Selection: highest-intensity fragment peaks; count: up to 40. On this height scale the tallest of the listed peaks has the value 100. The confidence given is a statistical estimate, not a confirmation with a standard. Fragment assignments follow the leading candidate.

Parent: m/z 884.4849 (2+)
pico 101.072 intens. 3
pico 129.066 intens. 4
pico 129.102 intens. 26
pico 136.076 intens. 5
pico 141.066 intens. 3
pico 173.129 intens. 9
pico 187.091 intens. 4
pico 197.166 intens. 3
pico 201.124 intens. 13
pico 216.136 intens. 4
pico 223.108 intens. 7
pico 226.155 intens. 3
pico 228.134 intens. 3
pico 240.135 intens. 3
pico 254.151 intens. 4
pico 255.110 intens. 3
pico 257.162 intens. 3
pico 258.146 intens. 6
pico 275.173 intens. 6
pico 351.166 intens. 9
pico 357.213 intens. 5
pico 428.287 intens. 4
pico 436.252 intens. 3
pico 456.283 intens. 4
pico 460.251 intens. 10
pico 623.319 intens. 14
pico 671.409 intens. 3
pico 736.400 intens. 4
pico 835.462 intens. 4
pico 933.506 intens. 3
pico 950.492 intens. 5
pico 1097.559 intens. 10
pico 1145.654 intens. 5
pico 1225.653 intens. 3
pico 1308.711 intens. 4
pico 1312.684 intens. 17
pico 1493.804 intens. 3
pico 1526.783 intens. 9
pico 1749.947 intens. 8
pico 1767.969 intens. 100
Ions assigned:
- y2 +QK, 275.173
- y5 +GGA, 460.251
- y6 +Y, 623.319
- y7 +I, 736.400
- y8 +V, 835.462
- y9 +D, 950.492
- y10 +F, 1097.559
- y11 +K, 1225.653
- y12 +S, 1312.684
- y14 +DV, 1526.783
- b3 +KID, 357.213
- b4 +V, 456.283
- b6 +SK, 671.409
- b8 +FD, 933.506
- b10 +VI, 1145.654
- b11 +Y, 1308.711
- b14 +GGA, 1493.804
- y1-H2O, 129.102
- y2-H2O, 257.162
- y2-NH3, 258.146
- a4, 428.287
- prec, 1767.969
- imm(Q), 101.072
- imm(Y), 136.076
Rank 1: KIDVSKFDVIYGGAQK [confident]
Modifications: none; Bonds covered: 11 of 15; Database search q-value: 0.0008; Species: Bacillus subtilis; Measured neutral mass: 1766.955 Da

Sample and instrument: organism=Bacillus subtilis subsp. subtilis str. 168. The sample: strain: 168. Digestion was done with trypsin. The data come from Q Exactive.